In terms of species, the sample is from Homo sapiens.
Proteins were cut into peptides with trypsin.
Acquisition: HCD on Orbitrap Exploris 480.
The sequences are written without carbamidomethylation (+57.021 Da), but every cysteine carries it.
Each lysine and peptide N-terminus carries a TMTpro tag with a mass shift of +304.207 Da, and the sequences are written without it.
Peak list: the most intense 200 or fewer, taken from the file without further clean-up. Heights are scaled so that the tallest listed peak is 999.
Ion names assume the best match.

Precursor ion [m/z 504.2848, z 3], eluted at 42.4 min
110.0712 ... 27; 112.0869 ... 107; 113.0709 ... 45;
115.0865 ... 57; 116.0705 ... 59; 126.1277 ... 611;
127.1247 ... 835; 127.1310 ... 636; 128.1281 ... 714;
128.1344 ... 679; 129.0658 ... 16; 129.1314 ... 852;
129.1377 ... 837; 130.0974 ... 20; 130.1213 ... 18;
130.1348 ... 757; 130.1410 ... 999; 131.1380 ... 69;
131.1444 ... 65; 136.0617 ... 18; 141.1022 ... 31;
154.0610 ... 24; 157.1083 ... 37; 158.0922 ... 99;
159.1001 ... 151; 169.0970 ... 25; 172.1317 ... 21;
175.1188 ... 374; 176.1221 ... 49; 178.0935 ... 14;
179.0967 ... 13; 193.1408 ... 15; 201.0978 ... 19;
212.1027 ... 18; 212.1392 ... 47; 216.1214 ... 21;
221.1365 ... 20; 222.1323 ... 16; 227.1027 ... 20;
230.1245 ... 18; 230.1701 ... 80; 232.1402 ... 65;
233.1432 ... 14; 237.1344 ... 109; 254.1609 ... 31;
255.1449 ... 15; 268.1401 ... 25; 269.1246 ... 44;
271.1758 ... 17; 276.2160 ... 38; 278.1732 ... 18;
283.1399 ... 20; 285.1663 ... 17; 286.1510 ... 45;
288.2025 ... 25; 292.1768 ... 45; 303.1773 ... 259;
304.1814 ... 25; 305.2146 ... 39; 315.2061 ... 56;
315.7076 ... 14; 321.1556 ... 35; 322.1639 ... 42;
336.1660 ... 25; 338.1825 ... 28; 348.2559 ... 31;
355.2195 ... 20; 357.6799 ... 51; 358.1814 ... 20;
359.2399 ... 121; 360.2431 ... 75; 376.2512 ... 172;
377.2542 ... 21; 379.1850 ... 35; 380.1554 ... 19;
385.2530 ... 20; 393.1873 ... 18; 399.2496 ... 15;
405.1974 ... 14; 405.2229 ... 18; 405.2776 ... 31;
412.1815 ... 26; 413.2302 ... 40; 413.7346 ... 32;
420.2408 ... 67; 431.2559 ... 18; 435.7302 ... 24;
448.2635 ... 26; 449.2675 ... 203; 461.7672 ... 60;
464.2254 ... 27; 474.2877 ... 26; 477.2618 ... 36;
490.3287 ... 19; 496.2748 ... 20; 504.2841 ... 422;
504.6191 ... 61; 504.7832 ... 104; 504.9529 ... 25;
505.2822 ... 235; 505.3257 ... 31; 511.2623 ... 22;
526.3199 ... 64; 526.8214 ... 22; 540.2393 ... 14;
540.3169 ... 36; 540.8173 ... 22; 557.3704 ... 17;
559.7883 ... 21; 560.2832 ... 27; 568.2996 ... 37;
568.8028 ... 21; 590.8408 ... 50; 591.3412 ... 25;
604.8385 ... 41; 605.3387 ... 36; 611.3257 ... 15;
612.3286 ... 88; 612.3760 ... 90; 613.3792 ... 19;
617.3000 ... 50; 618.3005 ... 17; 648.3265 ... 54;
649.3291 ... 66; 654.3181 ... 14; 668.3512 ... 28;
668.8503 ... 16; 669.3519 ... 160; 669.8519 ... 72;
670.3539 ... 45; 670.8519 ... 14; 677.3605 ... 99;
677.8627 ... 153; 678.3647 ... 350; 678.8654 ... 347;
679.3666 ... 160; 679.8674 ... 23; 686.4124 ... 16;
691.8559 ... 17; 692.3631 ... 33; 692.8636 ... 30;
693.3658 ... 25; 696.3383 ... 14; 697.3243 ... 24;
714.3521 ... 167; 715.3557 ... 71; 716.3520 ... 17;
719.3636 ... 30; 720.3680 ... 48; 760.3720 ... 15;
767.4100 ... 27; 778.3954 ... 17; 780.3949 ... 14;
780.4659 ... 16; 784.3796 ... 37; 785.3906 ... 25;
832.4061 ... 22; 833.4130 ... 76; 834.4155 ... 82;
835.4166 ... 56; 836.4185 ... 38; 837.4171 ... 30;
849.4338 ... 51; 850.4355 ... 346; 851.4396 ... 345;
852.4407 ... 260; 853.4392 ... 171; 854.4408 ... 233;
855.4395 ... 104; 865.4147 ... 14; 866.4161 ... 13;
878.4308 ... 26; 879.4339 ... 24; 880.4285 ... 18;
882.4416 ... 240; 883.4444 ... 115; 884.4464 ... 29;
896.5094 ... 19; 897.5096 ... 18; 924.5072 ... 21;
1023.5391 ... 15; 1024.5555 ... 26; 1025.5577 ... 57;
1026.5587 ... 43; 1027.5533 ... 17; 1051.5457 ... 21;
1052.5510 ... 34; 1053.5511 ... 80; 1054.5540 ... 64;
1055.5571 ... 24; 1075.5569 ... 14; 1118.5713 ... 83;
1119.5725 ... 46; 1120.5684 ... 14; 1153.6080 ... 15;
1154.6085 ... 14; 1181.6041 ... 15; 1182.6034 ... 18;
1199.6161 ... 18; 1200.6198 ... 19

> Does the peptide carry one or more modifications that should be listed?
No modifications to list.

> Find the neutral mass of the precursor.
1509.833 Da, found by subtracting 1.00728 from the m/z and multiplying the difference by 3.

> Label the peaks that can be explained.
175.1188,y1
303.1773,y2
560.2832,y5
617.3000,y6
714.3521,y7
357.6799,y7++
882.4416,y9
568.2996,y11++
376.2512,b1
315.2061,b3++
399.2496,b5++
540.3169,b9++
604.8385,b10++
157.1083,y1-H2O
158.0922,y1-NH3
285.1663,y2-H2O
286.1510,y2-NH3
696.3383,y7-H2O
697.3243,y7-NH3
865.4147,y9-NH3
511.2623,y10-NH3++
1118.5713,y11-NH3
559.7883,y11-NH3++
612.3760,b3-NH3
355.2195,b4-NH3++
780.4659,b5-NH3
348.2559,a1
504.2841,p+++
212.1027,PGG internal
283.1399,APGG internal
412.1815,PGGAE internal
540.2393,PGGAEQ internal
112.0869,imm. R-NH3
305.2146,tag ion
126.1277,reporter ion
127.1247,reporter ion
127.1310,reporter ion
128.1281,reporter ion
128.1344,reporter ion
129.1314,reporter ion
129.1377,reporter ion
130.1348,reporter ion
130.1410,reporter ion
131.1380,reporter ion
131.1444,reporter ion
176.1221,y1 13C
304.1814,y2 13C
315.7076,b3++ 13C
358.1814,y7++ 13C
377.2542,b1 13C
504.6191,p+++ 13C
504.9529,p+++ 13C2
540.8173,b9++ 13C
568.8028,y11++ 13C
605.3387,b10++ 13C
613.3792,b3-NH3 13C
618.3005,y6 13C
715.3557,y7 13C
866.4161,y9-NH3 13C
883.4444,y9 13C
884.4464,y9 13C2
1119.5725,y11-NH3 13C
1120.5684,y11-NH3 13C2

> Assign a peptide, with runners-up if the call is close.
APRPAPGGAEQR - 0.99